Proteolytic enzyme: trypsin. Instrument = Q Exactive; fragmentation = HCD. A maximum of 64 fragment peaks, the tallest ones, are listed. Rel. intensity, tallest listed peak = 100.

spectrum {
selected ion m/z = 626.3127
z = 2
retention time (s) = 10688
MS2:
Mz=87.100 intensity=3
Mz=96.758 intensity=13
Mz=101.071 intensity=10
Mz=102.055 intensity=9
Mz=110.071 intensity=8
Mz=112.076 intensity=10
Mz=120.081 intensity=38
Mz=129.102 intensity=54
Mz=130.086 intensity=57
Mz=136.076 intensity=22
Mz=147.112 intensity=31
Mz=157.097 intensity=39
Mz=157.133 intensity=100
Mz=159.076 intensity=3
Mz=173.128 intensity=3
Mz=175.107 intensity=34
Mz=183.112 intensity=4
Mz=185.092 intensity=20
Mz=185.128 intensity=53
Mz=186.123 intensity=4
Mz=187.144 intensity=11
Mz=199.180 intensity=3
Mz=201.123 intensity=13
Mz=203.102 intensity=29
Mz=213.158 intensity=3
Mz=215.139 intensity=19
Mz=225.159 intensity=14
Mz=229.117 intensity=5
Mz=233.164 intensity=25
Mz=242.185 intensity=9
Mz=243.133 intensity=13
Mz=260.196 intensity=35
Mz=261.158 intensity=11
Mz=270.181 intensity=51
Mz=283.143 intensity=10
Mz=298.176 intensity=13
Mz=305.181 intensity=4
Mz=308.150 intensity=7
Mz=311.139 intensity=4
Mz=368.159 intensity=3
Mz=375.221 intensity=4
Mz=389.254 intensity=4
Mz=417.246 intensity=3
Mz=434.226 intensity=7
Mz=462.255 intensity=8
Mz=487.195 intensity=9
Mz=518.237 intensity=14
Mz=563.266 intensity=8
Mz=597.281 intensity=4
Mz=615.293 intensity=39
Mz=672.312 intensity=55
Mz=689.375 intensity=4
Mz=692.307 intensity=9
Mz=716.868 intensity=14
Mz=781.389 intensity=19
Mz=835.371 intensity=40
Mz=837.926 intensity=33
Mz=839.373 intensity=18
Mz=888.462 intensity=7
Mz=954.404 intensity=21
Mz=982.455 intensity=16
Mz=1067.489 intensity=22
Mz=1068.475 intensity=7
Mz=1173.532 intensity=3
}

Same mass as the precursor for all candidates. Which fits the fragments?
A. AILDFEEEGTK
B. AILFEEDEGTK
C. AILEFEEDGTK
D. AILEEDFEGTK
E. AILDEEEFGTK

Choice A, AILDFEEEGTK. Counting the matched b and y ions gives 9 for A, 6 for B, 5 for C, 6 for D and 6 for E.

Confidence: probable, 90%
Peak identities:
* 102.06 = Imm-E
* 120.08 = Imm-F
* 129.10 = y1-H2O
* 130.09 = y1-NH3
* 147.11 = y1
* 157.13 = a2
* 185.13 = b2
* 305.18 = y3
* 434.23 = y4
* 563.27 = y5
* 692.31 = y6
* 839.37 = y7
* 954.40 = y8
* 1067.49 = y9